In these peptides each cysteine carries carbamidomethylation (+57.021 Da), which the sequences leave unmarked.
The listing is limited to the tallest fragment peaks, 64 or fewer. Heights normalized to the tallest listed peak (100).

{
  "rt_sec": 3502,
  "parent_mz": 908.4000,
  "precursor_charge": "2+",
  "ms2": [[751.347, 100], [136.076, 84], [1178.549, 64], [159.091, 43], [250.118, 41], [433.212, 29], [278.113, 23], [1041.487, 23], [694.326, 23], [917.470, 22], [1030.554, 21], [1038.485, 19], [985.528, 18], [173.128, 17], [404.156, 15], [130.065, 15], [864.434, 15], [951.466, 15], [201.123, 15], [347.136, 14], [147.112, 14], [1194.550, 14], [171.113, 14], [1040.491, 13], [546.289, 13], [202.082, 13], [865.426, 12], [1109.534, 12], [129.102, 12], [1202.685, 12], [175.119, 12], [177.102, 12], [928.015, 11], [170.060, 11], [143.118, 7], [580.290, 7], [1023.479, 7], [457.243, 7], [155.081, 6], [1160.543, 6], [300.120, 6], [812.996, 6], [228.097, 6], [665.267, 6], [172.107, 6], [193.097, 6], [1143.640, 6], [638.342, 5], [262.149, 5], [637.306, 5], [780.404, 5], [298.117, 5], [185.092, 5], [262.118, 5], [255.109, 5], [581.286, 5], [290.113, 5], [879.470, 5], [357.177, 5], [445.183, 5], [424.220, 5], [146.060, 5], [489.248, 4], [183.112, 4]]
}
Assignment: [Carbamyl]-GGGSGGGFSASSLGGGFGGGSR
ID confidence: 99%
Lower-ranked matches: nothing close
Mods: carbamylation on the N-terminus; Formula: C73H110N26O29; Taxon: Homo sapiens; Neutral mass: 1814.785 Da; Stretches of unproven order: G1-S9
Annotation: y1 at 175.119, int. GGS at 202.082, int. GGF at 262.118, y2 at 262.149, y5 at 433.212, y6 at 580.290, y7 at 637.306, y8 at 694.326, y9 at 751.347, y10 at 864.434, y11 at 951.466, y12 at 1038.485, y13 at 1109.534, y14-H2O at 1178.549

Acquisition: Source species: Homo sapiens. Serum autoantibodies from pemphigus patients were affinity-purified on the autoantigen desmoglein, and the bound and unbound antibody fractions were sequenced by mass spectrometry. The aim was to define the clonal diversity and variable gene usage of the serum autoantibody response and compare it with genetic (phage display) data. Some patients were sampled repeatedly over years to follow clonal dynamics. Conditions of this sample: material: serum antibodies; extract: desmoglein affinity-purified (bound) fraction; method: LC-MS/MS, Q Exactive Plus. How were the ions fragmented? By HCD.